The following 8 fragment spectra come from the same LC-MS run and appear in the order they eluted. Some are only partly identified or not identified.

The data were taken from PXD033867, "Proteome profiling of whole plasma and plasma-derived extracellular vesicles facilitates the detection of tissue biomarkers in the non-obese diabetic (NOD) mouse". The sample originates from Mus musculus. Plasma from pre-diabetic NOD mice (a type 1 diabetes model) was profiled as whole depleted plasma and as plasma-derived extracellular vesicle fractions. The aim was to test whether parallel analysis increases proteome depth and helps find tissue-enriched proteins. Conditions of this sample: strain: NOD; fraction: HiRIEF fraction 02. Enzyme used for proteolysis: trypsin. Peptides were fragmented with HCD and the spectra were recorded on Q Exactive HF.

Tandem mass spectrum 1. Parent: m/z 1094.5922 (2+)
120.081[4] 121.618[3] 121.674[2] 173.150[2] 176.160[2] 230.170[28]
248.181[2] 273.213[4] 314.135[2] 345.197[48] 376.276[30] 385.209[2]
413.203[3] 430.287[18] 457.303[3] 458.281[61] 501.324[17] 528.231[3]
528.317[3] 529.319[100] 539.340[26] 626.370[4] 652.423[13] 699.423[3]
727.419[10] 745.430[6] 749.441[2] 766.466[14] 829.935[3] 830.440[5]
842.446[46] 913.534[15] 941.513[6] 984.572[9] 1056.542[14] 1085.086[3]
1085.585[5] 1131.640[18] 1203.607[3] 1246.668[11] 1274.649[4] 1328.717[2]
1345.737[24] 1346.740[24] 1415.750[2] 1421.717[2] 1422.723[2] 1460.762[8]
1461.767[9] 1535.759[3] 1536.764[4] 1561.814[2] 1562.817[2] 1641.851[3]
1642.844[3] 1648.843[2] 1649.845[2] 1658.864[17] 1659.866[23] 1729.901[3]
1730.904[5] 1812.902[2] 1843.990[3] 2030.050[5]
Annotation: 376.276 -> y1 +K(tmt); 539.340 -> y2 +Y; 652.423 -> y3 +L; 766.466 -> y4 +N; 913.534 -> y5 +F; 984.572 -> y6 +A; 1131.640 -> y7 +F; 1246.668 -> y8 +D; 1345.737 -> y9 +V; 1460.762 -> y10 +N(deam); 1561.814 -> y11 +T; 1658.864 -> y12 +P; 829.935 -> y12²⁺; 1729.901 -> y13 +A; 345.197 -> b1 +(tmt)-D; 458.281 -> b2 +L; 529.319 -> b3 +A; 626.370 -> b4 +P; 727.419 -> b5 +T; 842.446 -> b6 +N(deam); 941.513 -> b7 +V; 1056.542 -> b8 +D; 1203.607 -> b9 +F; 1274.649 -> b10 +A; 1421.717 -> b11 +F; 1535.759 -> b12 +N; 1648.843 -> b13 +L; 749.441 -> y4-NH3; 1328.717 -> y9-NH3; 1641.851 -> y12-NH3; 430.287 -> a2; 501.324 -> a3; 699.423 -> a5; 1085.086 -> parent-H2O²⁺; 1085.585 -> parent-NH3²⁺; 314.135 -> internal-PTN(deam); 413.203 -> internal-PTN(deam)V; 528.231 -> internal-PTN(deam)VD; 120.081 -> Imm-F; 230.170 -> cleaved tag; 830.440 -> y12²⁺+i; 1346.740 -> y9+i; 1422.723 -> b11+i; 1461.767 -> y10+i; 1536.764 -> b12+i; 1562.817 -> y11+i; 1642.844 -> y12-NH3+i; 1649.845 -> b13+i; 1659.866 -> y12+i; 1730.904 -> y13+i
Candidate: (tmt)-DLAPTN(deam)VDFAFNLYK(tmt) with an M+1 precursor (very likely)

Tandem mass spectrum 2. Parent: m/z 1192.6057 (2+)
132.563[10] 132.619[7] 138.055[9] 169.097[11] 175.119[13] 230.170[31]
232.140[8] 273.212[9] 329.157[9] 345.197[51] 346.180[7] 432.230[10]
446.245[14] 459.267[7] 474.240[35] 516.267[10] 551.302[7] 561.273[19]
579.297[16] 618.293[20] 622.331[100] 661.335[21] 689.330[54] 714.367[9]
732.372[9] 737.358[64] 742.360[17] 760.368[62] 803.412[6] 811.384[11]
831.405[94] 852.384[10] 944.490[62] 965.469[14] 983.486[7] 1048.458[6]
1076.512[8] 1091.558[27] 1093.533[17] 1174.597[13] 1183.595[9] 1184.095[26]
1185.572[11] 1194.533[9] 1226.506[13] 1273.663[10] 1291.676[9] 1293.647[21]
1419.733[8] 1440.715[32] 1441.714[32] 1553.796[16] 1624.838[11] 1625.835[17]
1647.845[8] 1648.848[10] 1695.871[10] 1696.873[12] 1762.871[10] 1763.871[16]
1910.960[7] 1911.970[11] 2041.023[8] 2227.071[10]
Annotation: 175.119 -> y1 +R; 232.140 -> y2 +G; 346.180 -> y3 +N; 459.267 -> y4 +L; 622.331 -> y5 +Y; 737.358 -> y6 +D; 852.384 -> y7 +D; 965.469 -> y8 +L; 1093.533 -> y9 +Q; 1293.647 -> y11 +TV; 1440.715 -> y12 +F; 1553.796 -> y13 +I; 1624.838 -> y14 +A; 1695.871 -> y15 +A; 1910.960 -> y18 +SGA; 345.197 -> b1 +(tmt)-D; 474.240 -> b2 +E; 561.273 -> b3 +S; 618.293 -> b4 +G; 689.330 -> b5 +A; 760.368 -> b6 +A; 831.405 -> b7 +A; 944.490 -> b8 +I; 1091.558 -> b9 +F; 1291.676 -> b11 +TV; 1419.733 -> b12 +Q; 1647.845 -> b14 +LD; 1762.871 -> b15 +D; 329.157 -> y3-NH3; 742.360 -> b6-H2O; 1174.597 -> b10-H2O; 1273.663 -> b11-H2O; 446.245 -> a2; 661.335 -> a5; 732.372 -> a6; 803.412 -> a7; 1183.595 -> parent-H2O²⁺; 1184.095 -> parent-NH3²⁺; 230.170 -> cleaved tag; 1441.714 -> y12+i; 1625.835 -> y14+i; 1648.848 -> b14+i; 1696.873 -> y15+i; 1763.871 -> b15+i; 1911.970 -> y18+i
Candidate: (tmt)-DESGAAAIFTVQLDDYLNGR (near certain)

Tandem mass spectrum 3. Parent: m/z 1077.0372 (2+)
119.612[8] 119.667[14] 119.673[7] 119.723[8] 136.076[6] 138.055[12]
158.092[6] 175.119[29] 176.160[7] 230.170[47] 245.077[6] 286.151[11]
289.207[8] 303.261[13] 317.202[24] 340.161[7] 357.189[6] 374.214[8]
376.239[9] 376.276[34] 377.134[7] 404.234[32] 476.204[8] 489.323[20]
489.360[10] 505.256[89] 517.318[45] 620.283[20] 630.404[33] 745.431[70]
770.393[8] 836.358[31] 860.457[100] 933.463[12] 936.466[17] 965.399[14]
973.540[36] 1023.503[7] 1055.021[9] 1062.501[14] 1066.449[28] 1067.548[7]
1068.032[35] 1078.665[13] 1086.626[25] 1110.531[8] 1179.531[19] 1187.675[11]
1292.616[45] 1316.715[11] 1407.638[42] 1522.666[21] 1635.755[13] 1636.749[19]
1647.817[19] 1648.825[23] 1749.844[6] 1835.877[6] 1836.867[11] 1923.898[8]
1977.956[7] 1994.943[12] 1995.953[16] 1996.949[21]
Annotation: 175.119 -> y1 +R; 374.214 -> y3 +AQ; 505.256 -> y4 +M; 620.283 -> y5 +D; 836.358 -> y7 +SE; 965.399 -> y8 +E; 1066.449 -> y9 +T; 1179.531 -> y10 +L; 1292.616 -> y11 +L; 1407.638 -> y12 +D; 1522.666 -> y13 +D; 1635.755 -> y14 +L; 1835.877 -> y16 +SL; 317.202 -> b1 +(tmt)-S; 404.234 -> b2 +S; 517.318 -> b3 +L; 630.404 -> b4 +L; 745.431 -> b5 +D; 860.457 -> b6 +D; 973.540 -> b7 +L; 1086.626 -> b8 +L; 1187.675 -> b9 +T; 1316.715 -> b10 +E; 1647.817 -> b13 +SED; 1977.956 -> b16 +MAQ; 158.092 -> y1-NH3; 286.151 -> y2-NH3; 357.189 -> y3-NH3; 289.207 -> a1; 376.239 -> a2; 489.323 -> a3; 1068.032 -> parent-NH3²⁺; 245.077 -> internal-ED; 230.170 -> cleaved tag; 1636.749 -> y14+i; 1648.825 -> b13+i; 1836.867 -> y16+i
Candidate: (tmt)-SSLLDDLLTESEDMAQR with an M+1 precursor (very likely)

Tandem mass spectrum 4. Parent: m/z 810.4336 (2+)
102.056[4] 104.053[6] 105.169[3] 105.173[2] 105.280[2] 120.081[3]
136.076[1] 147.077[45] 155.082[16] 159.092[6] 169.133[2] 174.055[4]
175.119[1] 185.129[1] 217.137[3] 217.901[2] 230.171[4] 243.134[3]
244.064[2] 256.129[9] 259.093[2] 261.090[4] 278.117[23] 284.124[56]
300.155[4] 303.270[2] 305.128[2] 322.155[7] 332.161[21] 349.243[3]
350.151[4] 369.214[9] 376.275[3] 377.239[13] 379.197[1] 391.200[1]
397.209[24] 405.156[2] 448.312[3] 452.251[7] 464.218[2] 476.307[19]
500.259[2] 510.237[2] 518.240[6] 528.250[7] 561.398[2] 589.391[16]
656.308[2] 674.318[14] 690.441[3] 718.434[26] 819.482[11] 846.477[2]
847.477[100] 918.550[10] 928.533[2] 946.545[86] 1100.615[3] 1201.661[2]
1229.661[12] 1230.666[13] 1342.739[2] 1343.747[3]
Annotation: 147.077 -> y1 +Q; 278.117 -> y2 +M; 391.200 -> y3 +L; 674.318 -> y6 +PGE; 377.239 -> b1 +(tmt)-F; 476.307 -> b2 +V; 589.391 -> b3 +I; 718.434 -> b4 +E; 847.477 -> b5 +E; 946.545 -> b6 +V; 1100.615 -> b8 +PG; 1229.661 -> b9 +E; 1342.739 -> b10 +L; 261.090 -> y2-NH3; 656.308 -> y6-H2O; 928.533 -> b6-H2O; 349.243 -> a1; 448.312 -> a2; 561.398 -> a3; 690.441 -> a4; 819.482 -> a5; 918.550 -> a6; 1201.661 -> a9; 155.082 -> internal-PG; 243.134 -> internal-IE; 259.093 -> internal-EE; 284.124 -> internal-PGE; 300.155 -> internal-GEL; 397.209 -> internal-PGEL; 528.250 -> internal-PGELM; 102.056 -> Imm-E; 104.053 -> Imm-M; 120.081 -> Imm-F; 230.171 -> cleaved tag; 1230.666 -> b9+i; 1343.747 -> b10+i
Candidate: (tmt)-FVIEEVPGELMQ (near certain)

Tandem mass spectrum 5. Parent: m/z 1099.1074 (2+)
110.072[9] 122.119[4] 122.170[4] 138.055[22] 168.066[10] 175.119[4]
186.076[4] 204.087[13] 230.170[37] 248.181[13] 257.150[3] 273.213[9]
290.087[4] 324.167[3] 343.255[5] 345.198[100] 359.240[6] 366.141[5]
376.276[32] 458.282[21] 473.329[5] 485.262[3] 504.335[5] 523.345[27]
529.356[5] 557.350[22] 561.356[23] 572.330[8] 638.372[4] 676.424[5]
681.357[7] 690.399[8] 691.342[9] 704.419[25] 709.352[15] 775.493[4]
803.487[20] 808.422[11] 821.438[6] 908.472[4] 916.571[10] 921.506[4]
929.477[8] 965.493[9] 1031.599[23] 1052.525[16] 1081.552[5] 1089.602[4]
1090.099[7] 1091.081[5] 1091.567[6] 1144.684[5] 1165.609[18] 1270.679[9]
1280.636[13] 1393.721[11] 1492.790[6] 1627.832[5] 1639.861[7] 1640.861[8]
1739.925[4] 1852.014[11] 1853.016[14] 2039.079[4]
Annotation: 376.276 -> y1 +K(tmt); 504.335 -> y2 +Q; 561.356 -> y3 +G; 690.399 -> y4 +E; 821.438 -> y5 +M; 908.472 -> y6 +S; 965.493 -> y7 +G; 1052.525 -> y8 +S; 1165.609 -> y9 +I; 1280.636 -> y10 +D; 1393.721 -> y11 +I; 1492.790 -> y12 +V; 1639.861 -> y13 +F; 1852.014 -> y15 +LV; 345.198 -> b1 +(tmt)-N(deam); 458.282 -> b2 +L; 557.350 -> b3 +V; 704.419 -> b4 +F; 803.487 -> b5 +V; 916.571 -> b6 +I; 1031.599 -> b7 +D; 1144.684 -> b8 +I; 529.356 -> a3; 676.424 -> a4; 775.493 -> a5; 1089.602 -> parent-H2O²⁺; 1090.099 -> parent-NH3²⁺; 230.170 -> cleaved tag; 1640.861 -> y13+i; 1853.016 -> y15+i
Candidate: (tmt)-N(deam)LVFVIDISGSMEGQK(tmt) with an M+1 precursor (very likely)

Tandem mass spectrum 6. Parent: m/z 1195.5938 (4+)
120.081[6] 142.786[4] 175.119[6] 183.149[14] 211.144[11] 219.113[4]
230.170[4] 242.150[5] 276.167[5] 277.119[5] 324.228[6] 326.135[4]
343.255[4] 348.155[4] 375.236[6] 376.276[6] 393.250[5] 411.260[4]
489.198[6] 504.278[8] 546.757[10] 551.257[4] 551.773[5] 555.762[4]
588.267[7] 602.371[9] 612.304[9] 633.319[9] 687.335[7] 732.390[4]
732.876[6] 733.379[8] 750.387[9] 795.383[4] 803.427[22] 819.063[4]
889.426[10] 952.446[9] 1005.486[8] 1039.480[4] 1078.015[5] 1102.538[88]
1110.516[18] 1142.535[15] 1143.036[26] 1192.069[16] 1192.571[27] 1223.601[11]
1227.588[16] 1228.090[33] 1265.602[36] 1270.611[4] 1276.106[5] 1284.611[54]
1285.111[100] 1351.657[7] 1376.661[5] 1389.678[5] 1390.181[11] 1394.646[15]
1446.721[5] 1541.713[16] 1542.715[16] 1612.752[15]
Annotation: 175.119 -> y1 +R; 276.167 -> y2 +T; 375.236 -> y3 +V; 504.278 -> y4 +E; 633.319 -> y5 +E; 732.390 -> y6 +V; 803.427 -> y7 +A; 1005.486 -> y9 +SD; 1102.538 -> y10 +P; 551.773 -> y10²⁺; 1265.602 -> y11 +Y; 1394.646 -> y12 +E; 1541.713 -> y13 +F; 1612.752 -> y14 +A; 343.255 -> b1 +(tmt)-I; 750.387 -> b4 +YED; 952.446 -> b6 +SD; 1039.480 -> b7 +S; 1110.516 -> b8 +A; 1223.601 -> b9 +L; 1351.657 -> b10 +Q; 1078.015 -> b16²⁺; 1142.535 -> b17²⁺ +E; 1192.069 -> b18²⁺ +V; 1227.588 -> b19²⁺ +A; 1284.611 -> b20²⁺ +N; 1389.678 -> b22²⁺ +PL; 1446.721 -> b11-H2O; 1276.106 -> b20-NH3²⁺; 183.149 -> internal-PL-CO; 211.144 -> internal-PL; 219.113 -> internal-AF; 242.150 -> internal-LQ; 277.119 -> internal-FE; 324.228 -> internal-PLL; 348.155 -> internal-AFE; 411.260 -> internal-PLLS; 120.081 -> Imm-F; 230.170 -> cleaved tag; 1143.036 -> b17²⁺+i; 1192.571 -> b18²⁺+i; 1228.090 -> b19²⁺+i; 1285.111 -> b20²⁺+i; 1390.181 -> b22²⁺+i; 1542.715 -> y13+i
Candidate: (tmt)-IYEDSDSALQLQDFYHEVANPLLSSVAFEYPSDAVEEVTR with an M+3 precursor (very likely)

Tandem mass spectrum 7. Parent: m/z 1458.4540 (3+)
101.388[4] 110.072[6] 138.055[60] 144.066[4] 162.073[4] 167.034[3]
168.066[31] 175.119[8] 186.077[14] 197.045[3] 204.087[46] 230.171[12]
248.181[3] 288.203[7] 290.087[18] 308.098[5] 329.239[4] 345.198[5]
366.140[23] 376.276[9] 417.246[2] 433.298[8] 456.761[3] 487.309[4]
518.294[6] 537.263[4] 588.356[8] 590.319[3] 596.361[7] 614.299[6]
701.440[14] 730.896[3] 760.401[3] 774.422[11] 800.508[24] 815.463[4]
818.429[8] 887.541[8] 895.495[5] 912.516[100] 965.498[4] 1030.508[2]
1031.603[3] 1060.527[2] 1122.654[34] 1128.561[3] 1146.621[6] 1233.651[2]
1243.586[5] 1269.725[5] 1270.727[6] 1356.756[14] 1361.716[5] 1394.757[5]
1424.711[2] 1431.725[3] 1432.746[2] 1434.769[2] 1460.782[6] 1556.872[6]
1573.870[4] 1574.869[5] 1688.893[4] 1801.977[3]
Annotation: 175.119 -> y1 +R; 288.203 -> y2 +L; 417.246 -> y3 +E; 518.294 -> y4 +T; 815.463 -> y7 +PTV; 912.516 -> y8 +P; 456.761 -> y8²⁺; 1122.654 -> y10 +PI; 1269.725 -> y11 +F; 1356.756 -> y12 +S; 1556.872 -> y14 +SI; 329.239 -> b1 +(tmt)-V; 487.309 -> b3 +SA; 588.356 -> b4 +T; 701.440 -> b5 +L; 800.508 -> b6 +V; 887.541 -> b7 +S; 1031.603 -> b9 +GS; 1146.621 -> b10 +D; 1233.651 -> b11 +S; 1361.716 -> b12 +Q; 1460.782 -> b13 +V; 1573.870 -> b14 +L; 1688.893 -> b15 +D; 1801.977 -> b16 +I; 895.495 -> y8-NH3; 230.171 -> cleaved tag; 1270.727 -> y11+i; 1574.869 -> b14+i
Candidate: (tmt)-VSATLVSGSDSQVLDIQQSTNGIGQVSISFPIPPTVTELR with an M+3 precursor (likely) / (tmt)-VSATLVSGSDSQVLDIQQSTN(deam)GIGQVSISFPIPPTVTELR with an M+2 precursor (long shot)
The extra dalton could be deamidation or an isotope peak.

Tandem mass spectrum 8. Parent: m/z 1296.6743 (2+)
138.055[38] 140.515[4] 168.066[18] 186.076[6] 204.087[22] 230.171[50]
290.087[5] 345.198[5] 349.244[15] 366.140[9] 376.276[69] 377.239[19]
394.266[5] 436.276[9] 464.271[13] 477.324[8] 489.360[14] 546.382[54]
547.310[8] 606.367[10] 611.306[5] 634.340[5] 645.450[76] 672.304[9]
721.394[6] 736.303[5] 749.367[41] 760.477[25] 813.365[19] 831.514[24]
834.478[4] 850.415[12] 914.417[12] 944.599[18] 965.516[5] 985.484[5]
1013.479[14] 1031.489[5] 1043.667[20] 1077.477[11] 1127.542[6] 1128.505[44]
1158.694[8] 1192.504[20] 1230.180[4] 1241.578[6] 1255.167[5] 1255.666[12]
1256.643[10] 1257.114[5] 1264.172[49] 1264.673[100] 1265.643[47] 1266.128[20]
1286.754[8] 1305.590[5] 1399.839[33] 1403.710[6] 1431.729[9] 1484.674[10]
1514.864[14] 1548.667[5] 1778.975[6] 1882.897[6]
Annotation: 376.276 -> y1 +K(tmt); 489.360 -> y2 +I; 546.382 -> y3 +G; 645.450 -> y4 +V; 760.477 -> y5 +D; 831.514 -> y6 +A; 944.599 -> y7 +L; 1043.667 -> y8 +V; 1158.694 -> y9 +D; 1286.754 -> y10 +Q; 1399.839 -> y11 +L; 1514.864 -> y12 +D; 1778.975 -> y14 +TY; 377.239 -> b1 +(tmt)-F; 464.271 -> b2 +S; 611.306 -> b3 +M(ox); 813.365 -> b5 +SD; 914.417 -> b6 +T; 1077.477 -> b7 +Y; 1192.504 -> b8 +D; 1305.590 -> b9 +L; 1548.667 -> b11 +QD; 547.310 -> b3-CH4SO; 634.340 -> b4-CH4SO; 749.367 -> b5-CH4SO; 850.415 -> b6-CH4SO; 1013.479 -> b7-CH4SO; 1128.505 -> b8-CH4SO; 1484.674 -> b11-CH4SO; 1882.897 -> b15-CH4SO; 349.244 -> a1; 436.276 -> a2; 1264.172 -> parent-CH4SO²⁺; 230.171 -> cleaved tag; 1264.673 -> parent-CH4SO²⁺+i
Candidate: (tmt)-FSM(ox)SDTYDLQDVLADVGIK(tmt) with an M+1 precursor (near certain)